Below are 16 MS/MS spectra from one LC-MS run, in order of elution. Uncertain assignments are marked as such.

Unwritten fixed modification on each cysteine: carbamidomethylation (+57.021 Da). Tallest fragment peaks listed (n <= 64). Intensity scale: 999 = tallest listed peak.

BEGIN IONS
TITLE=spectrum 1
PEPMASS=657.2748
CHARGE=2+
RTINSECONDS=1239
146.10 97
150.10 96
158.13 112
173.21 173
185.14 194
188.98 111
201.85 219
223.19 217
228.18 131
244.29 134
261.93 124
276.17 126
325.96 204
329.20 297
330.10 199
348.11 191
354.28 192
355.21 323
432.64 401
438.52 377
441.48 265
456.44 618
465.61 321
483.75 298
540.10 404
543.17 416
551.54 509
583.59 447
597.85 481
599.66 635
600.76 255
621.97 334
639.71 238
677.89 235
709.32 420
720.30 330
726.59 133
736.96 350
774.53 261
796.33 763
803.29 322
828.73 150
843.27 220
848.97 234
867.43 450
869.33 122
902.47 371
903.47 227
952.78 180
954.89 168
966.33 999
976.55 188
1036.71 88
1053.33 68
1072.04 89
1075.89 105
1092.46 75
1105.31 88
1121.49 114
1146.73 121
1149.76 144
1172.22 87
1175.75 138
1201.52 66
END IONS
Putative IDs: unknown

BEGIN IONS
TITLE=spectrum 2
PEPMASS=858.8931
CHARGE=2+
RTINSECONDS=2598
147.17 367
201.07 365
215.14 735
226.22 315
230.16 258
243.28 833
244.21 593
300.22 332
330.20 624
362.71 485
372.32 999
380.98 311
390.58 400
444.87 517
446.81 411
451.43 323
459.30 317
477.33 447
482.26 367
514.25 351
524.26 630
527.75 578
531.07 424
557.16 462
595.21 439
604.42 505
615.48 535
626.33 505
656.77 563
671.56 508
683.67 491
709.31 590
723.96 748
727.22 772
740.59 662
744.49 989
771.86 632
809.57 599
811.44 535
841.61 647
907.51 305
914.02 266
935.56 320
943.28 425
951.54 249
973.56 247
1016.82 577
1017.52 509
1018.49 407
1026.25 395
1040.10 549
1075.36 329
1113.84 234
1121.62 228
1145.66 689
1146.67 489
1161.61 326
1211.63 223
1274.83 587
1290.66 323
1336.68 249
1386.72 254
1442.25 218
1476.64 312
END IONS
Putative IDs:
1. ELAEEEMEQAGQPQK, 0.60
Peak identities: {"147.17": "y1", "243.28": "b2", "372.32": "y3", "1145.66": "y10", "1146.67": "y10 iso1", "1274.83": "y11", "1386.72": "y12-NH3"}

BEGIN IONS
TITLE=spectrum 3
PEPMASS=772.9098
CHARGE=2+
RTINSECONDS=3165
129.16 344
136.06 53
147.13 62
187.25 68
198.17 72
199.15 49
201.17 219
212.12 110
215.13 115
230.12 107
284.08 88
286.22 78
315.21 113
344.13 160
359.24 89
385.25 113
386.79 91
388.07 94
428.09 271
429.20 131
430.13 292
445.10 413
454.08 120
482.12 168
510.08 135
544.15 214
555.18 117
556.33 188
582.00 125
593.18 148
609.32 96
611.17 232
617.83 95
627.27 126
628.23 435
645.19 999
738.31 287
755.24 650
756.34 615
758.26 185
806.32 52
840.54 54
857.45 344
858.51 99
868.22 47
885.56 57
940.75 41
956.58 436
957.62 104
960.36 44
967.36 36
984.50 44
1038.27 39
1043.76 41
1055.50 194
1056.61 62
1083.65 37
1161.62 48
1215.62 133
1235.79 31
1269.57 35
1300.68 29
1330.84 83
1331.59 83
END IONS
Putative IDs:
1. LTDCVVVQNQQLK, 0.90
Theoretical neutral mass: 1543.8028 Da; Error: +1.4 ppm; Residues the ladder does not order: L1-T2, Q8-Q10, Q11-L12
Peak identities: {"129.16": "y1-H2O", "147.13": "y1", "187.25": "a2", "198.17": "b2-NH3", "215.13": "b2", "388.07": "y3", "758.26": "y6", "840.54": "y7-NH3", "857.45": "y7", "858.51": "y7 iso1", "956.58": "y8", "957.62": "y8 iso1", "1055.50": "y9", "1056.61": "y9 iso1", "1215.62": "y10", "1330.84": "y11"}

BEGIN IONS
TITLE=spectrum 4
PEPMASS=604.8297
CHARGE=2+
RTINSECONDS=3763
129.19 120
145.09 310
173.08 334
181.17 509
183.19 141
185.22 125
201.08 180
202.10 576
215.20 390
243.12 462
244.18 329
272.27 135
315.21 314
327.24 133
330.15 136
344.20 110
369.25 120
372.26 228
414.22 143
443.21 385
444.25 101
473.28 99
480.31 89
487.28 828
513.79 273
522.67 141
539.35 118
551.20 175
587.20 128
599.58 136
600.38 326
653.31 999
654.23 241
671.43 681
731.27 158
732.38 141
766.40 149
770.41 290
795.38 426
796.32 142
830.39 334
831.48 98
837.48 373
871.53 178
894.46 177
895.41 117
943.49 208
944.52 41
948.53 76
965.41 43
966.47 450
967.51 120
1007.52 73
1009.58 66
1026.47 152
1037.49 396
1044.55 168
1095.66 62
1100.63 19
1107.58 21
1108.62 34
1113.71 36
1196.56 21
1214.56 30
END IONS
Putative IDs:
1. LEAEINTYKK, 0.90
Theoretical neutral mass: 1207.6449 Da; Error: -0.0 ppm; Residues the ladder does not order: A3-E4, T7-K10
Peak identities: {"215.20": "a2", "243.12": "b2", "327.24": "y5^2", "443.21": "b4", "444.25": "b4 iso1", "539.35": "y4", "653.31": "y5", "654.23": "y5 iso1", "766.40": "y6", "948.53": "y8-H2O", "966.47": "y8", "967.51": "y8 iso1", "1044.55": "b9-H2O", "1095.66": "y9"}

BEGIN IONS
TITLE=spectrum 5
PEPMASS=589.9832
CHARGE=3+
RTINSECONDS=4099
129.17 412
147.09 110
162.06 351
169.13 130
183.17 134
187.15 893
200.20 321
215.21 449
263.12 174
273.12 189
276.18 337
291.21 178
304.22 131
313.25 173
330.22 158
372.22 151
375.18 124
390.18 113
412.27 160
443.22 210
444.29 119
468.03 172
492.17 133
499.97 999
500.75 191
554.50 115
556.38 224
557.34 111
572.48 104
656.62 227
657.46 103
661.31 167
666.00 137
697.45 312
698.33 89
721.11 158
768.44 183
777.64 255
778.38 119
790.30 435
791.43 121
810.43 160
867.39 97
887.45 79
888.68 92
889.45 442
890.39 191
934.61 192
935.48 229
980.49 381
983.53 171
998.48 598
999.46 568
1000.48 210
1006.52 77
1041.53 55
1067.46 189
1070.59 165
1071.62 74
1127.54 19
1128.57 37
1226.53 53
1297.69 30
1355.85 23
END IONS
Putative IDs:
1. DGSLQRISAAEHKDLK, 0.45
Peak identities: {"129.17": "y1-H2O", "147.09": "y1", "187.15": "b4^2", "375.18": "y3", "499.97": "y9^2", "697.45": "b13^2", "998.48": "y9", "1128.57": "b11"}

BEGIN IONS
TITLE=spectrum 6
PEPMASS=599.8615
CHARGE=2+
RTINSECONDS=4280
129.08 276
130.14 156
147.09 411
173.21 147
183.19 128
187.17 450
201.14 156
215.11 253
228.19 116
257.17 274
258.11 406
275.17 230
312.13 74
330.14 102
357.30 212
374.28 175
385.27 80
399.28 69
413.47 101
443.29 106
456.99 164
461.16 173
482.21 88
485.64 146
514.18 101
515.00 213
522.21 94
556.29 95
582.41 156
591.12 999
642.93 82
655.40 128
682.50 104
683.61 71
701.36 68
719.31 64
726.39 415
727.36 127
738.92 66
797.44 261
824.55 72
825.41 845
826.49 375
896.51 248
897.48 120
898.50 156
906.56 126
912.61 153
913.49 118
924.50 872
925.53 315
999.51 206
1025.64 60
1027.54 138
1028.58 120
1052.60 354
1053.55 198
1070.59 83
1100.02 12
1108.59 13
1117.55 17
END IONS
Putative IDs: unknown

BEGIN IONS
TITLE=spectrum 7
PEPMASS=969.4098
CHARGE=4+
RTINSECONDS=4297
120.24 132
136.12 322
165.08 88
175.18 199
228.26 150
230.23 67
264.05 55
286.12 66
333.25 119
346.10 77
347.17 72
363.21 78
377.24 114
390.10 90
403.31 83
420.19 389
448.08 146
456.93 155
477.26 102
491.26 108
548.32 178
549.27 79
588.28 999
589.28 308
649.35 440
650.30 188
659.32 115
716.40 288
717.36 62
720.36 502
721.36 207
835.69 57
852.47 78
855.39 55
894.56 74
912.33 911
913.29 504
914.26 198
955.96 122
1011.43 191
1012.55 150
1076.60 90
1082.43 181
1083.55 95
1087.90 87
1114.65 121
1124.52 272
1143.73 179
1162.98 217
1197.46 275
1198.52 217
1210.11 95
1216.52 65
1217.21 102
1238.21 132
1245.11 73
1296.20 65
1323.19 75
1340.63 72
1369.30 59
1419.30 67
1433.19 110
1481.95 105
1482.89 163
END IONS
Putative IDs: no confident match

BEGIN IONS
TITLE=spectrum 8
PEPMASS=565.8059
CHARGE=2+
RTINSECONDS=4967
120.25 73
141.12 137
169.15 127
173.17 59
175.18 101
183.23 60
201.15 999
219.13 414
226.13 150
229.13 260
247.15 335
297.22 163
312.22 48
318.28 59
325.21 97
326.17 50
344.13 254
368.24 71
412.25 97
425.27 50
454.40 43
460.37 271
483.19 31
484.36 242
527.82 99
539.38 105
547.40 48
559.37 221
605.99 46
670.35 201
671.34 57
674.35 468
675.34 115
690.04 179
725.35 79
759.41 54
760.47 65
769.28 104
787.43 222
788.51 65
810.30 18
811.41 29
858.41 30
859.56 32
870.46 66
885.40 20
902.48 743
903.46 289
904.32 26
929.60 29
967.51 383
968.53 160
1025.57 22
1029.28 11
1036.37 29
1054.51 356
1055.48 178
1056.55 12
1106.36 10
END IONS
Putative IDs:
1. DIDIDVSVVR, 0.95
Theoretical neutral mass: 1129.5979 Da; Error: -0.6 ppm; Residues the ladder does not order: D1-I2, S7-V9
Peak identities: {"175.18": "y1", "201.15": "a2", "229.13": "b2", "344.13": "b3", "460.37": "y4", "559.37": "y5", "671.34": "b6", "674.35": "y6", "675.34": "y6 iso1", "787.43": "y7", "788.51": "y7 iso1", "885.40": "y8-NH3", "902.48": "y8", "903.46": "y8 iso1"}

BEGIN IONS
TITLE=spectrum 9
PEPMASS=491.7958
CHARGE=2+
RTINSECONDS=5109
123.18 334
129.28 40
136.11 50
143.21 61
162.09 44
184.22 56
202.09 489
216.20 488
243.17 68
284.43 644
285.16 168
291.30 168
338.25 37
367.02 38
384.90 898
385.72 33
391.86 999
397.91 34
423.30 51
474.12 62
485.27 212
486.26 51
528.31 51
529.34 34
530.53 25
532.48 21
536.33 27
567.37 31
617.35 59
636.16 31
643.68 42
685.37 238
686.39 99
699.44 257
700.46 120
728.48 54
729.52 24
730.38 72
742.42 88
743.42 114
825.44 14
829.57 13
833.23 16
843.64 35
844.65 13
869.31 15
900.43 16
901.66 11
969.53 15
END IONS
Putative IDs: not identified

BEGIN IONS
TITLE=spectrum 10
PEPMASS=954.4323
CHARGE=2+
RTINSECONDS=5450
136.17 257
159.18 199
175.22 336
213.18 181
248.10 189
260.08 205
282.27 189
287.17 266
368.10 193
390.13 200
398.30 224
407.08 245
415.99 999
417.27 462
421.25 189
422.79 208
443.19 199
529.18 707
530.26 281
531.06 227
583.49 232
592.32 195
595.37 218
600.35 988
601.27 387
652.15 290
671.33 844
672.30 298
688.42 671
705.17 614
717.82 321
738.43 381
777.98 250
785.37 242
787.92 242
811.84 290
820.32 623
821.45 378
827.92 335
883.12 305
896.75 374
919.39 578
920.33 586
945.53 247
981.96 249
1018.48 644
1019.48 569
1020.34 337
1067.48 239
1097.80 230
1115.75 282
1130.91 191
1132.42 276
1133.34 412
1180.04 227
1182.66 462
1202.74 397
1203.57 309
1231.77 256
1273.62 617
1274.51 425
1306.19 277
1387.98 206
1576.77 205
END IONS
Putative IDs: none found

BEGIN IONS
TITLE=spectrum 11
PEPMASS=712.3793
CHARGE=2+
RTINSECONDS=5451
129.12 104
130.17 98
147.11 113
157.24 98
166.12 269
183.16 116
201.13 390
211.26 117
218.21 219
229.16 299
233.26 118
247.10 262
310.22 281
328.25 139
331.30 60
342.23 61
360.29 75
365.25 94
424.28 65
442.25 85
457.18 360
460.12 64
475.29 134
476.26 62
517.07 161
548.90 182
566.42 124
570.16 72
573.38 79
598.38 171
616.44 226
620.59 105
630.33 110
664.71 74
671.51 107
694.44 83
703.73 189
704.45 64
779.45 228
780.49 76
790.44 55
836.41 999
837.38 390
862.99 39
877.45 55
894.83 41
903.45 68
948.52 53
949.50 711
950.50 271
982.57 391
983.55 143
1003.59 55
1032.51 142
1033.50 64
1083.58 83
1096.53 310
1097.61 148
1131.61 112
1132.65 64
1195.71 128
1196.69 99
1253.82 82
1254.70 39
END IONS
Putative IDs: no reliable match

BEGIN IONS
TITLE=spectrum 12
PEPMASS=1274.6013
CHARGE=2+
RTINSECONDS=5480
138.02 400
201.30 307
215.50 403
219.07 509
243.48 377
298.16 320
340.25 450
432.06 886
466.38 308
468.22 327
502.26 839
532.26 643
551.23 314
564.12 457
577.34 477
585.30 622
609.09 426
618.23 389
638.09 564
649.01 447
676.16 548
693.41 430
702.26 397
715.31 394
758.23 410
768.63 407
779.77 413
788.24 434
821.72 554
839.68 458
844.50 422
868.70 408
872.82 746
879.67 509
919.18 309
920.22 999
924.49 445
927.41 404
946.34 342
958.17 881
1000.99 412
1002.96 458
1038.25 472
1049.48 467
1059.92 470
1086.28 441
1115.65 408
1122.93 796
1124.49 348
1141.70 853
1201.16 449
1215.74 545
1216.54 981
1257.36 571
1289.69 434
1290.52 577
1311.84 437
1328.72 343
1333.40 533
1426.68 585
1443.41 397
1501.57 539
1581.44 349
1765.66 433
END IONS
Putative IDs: unidentified

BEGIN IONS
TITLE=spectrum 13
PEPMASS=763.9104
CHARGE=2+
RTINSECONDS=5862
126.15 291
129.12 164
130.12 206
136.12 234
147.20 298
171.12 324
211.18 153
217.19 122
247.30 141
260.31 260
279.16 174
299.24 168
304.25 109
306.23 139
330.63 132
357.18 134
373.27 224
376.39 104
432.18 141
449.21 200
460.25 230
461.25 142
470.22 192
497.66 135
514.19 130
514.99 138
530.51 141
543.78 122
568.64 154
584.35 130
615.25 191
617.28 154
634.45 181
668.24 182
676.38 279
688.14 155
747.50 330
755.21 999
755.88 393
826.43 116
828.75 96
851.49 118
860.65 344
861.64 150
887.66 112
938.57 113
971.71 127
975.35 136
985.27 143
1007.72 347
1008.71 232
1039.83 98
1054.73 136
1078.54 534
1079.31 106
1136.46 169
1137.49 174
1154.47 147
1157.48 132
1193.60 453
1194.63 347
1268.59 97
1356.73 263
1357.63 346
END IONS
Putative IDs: unidentified

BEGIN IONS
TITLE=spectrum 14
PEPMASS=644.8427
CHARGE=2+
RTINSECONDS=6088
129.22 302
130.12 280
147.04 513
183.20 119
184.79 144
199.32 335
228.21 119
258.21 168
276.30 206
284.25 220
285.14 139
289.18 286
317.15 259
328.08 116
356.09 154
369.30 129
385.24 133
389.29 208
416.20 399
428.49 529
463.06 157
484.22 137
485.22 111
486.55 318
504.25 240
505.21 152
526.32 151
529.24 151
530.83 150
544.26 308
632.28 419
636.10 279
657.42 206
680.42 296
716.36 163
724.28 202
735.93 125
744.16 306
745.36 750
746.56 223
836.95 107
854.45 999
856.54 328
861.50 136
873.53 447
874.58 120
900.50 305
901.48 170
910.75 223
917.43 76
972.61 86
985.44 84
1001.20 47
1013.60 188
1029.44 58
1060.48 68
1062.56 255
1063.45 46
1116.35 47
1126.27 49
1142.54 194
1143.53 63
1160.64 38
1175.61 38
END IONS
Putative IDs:
1. QMREAEQRLK, 0.70
Peak identities: {"147.04": "y1", "416.20": "b3 or y3", "526.32": "y4-H2O", "544.26": "y4", "636.10": "precursor-H2O^2", "744.16": "y6", "745.36": "b6", "746.56": "b6 iso1", "873.53": "y7", "874.58": "y7 iso1", "1142.54": "b9", "1160.64": "y9"}

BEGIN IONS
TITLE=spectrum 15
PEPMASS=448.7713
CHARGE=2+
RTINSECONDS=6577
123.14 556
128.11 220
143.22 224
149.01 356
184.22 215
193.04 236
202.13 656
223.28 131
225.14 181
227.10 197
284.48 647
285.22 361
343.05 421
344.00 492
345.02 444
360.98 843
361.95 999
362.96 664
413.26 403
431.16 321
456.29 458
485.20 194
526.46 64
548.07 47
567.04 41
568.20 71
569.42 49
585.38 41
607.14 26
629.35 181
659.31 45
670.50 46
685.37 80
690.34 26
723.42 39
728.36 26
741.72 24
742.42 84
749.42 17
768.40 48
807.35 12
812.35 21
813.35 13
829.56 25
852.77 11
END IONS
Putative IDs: no reliable match

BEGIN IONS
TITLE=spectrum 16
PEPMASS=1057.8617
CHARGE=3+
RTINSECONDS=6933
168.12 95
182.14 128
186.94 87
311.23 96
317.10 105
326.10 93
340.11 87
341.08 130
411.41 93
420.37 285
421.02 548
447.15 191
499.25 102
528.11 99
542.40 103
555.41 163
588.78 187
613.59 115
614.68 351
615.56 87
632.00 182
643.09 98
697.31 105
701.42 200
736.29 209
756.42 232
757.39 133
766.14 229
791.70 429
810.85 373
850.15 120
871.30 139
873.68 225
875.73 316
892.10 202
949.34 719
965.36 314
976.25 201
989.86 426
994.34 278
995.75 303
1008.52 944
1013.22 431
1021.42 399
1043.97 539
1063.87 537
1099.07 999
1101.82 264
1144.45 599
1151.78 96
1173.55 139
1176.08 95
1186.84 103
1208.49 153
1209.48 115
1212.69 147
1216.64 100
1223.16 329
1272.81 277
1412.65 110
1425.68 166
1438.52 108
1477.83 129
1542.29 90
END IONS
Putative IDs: not identified

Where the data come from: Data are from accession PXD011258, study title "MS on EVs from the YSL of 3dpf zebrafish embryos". The sample comes from Danio rerio. Experimental condition: material: extracellular vesicles. Enzyme: trypsin. Data were collected with HCD fragmentation on LTQ Orbitrap. The fragment scans are low resolution (about ±0.5 m/z).